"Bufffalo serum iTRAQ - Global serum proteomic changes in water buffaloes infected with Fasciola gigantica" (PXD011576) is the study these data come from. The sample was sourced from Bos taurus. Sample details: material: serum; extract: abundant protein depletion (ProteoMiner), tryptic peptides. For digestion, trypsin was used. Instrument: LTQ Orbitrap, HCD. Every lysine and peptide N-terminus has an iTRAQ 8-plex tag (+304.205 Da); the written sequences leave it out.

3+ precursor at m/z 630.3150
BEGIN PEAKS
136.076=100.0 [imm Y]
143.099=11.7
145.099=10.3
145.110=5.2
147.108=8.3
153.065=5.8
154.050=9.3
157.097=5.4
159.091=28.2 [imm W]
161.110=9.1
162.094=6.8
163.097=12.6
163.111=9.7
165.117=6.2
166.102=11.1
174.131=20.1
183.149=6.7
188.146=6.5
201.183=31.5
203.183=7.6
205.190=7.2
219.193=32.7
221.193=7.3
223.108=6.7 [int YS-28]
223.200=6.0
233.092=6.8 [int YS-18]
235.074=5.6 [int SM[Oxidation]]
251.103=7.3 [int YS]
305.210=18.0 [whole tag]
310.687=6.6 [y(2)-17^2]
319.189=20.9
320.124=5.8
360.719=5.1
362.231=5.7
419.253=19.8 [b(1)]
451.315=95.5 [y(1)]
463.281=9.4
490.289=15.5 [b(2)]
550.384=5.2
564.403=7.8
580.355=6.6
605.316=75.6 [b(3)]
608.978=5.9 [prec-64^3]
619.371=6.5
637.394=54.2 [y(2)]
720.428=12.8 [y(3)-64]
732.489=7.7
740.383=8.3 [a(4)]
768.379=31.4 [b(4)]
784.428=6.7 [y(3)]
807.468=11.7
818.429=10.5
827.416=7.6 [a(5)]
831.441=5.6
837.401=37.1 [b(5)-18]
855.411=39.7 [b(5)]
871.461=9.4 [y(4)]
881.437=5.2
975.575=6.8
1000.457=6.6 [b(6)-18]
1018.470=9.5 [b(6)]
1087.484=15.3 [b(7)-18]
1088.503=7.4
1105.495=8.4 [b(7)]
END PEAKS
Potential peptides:
  NADYSYSM[Oxidation]WK, 99%
Modifications: oxidation on M8
Molecular formula: C71[13C]14H125N19[15N]2O25S
Calculated monoisotopic mass: 1887.9287 Da
Share of listed intensity explained: 64%
Backbone bonds with an ion: 9 of 9
Protein's organism: Bos taurus
Neutral mass: 1887.923 Da
Order not shown by the fragments: none